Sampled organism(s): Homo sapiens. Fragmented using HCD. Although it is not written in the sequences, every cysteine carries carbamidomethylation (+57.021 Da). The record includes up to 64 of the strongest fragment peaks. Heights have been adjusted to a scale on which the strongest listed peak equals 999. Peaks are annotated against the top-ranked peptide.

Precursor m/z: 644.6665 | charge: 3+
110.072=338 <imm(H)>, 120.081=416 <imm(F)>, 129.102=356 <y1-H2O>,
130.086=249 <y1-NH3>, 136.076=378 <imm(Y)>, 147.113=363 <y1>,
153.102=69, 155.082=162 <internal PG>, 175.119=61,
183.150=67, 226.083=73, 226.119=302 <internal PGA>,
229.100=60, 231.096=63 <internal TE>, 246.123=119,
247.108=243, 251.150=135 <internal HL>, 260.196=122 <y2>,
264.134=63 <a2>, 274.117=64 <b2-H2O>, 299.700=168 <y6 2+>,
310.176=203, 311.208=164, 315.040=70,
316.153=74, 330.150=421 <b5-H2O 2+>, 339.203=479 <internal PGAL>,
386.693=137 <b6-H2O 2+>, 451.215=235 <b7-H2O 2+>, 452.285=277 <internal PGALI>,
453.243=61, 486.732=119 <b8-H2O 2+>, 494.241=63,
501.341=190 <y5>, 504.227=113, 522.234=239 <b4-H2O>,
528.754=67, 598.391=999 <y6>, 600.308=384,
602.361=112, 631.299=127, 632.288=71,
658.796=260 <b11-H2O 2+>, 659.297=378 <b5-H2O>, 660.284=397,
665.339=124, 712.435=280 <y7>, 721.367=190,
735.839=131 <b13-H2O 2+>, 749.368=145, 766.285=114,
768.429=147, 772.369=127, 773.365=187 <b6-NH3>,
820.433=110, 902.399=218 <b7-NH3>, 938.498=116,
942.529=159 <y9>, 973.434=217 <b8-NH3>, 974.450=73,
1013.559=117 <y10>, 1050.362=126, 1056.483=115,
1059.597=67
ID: QYTFHLEATENPGALIK
Reliability: strong
Not ruled out: n/a
Mods: none
Calculated monoisotopic mass: 1930.9789 Da
Source protein: Ribulose-phosphate 3-epimerase (RPE, Q96AT9)
Residues: 90-106
Precursor neutral mass: 1930.978 Da